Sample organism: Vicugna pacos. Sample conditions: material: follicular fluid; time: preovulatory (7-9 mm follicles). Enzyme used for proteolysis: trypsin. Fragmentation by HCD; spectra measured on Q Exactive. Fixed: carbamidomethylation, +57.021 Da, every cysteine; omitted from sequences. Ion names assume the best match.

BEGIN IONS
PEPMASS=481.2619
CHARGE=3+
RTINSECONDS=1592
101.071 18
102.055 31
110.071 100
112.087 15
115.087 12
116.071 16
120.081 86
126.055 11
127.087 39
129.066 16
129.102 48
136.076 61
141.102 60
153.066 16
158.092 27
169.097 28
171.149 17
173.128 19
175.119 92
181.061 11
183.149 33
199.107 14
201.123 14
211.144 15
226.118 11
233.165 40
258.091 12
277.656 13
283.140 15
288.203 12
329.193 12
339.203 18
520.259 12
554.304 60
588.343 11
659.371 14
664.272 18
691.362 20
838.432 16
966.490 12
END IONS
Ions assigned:
m/z 110.07: immonium H
m/z 175.12: y1
m/z 120.08: immonium F
m/z 554.30: y5
m/z 141.10: a2
m/z 183.15: internal PL-CO
m/z 169.10: b2
m/z 158.09: y1-NH3
m/z 691.36: y6
m/z 339.20: internal PLQ
m/z 101.07: immonium Q
m/z 838.43: y7
m/z 211.14: internal PL
m/z 112.09: immonium R-NH3
m/z 283.14: internal PQG
m/z 277.66: y5^2
m/z 966.49: y8
m/z 329.19: y3
m/z 226.12: internal PQ
Candidate peptides:
1) PAPPLQFHPQGPR | 0.99
PTMs: none
Chemical formula: C67H100N20O16
Calculated mass: 1440.7626 Da
Backbone bonds with an ion: 7 of 12
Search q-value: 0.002
Protein: Amine oxidase (LOC140685357, A0A6J3B5F3)
Location: 303-315
Peptide ends: one end was not made by the enzyme
Residues the ladder does not order: P1-A2, P3-L5, P9-Q10, G11-P12